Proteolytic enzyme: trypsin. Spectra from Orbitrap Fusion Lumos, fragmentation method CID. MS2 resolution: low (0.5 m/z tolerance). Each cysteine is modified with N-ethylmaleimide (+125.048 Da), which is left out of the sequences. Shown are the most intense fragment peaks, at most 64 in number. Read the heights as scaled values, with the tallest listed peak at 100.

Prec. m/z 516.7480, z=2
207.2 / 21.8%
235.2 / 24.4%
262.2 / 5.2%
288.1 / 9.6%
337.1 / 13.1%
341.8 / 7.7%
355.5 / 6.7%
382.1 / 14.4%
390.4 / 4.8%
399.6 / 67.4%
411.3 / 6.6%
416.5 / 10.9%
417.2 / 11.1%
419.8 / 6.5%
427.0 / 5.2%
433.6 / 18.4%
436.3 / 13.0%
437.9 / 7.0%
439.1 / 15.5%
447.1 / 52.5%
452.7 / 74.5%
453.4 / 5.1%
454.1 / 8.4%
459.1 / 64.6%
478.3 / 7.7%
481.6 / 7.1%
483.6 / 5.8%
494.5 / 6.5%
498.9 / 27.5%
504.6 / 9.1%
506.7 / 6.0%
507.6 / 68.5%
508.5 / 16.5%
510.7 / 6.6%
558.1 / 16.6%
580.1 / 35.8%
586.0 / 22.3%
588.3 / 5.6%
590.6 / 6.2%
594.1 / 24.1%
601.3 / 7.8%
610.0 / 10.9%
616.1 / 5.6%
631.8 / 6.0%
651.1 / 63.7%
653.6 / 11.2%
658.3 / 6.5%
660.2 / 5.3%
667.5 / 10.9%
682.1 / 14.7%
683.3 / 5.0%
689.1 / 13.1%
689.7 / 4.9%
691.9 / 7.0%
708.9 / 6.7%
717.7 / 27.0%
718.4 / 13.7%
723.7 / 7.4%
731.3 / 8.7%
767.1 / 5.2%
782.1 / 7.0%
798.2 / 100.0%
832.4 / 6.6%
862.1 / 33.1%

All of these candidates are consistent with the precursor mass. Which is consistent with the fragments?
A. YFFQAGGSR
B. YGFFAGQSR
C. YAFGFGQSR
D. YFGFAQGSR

It's C: YAFGFGQSR. Number of matched b and y ions: 4 for A, 4 for B, 11 for C and 3 for D.

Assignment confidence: confident, 99%
Peak annotations:
y7 798.2
parent-18^2 507.6
y7^2 399.6
y6 651.1
y4 447.1
b2 235.2
y5 594.1
b5 586.0
b4 439.1
b3 382.1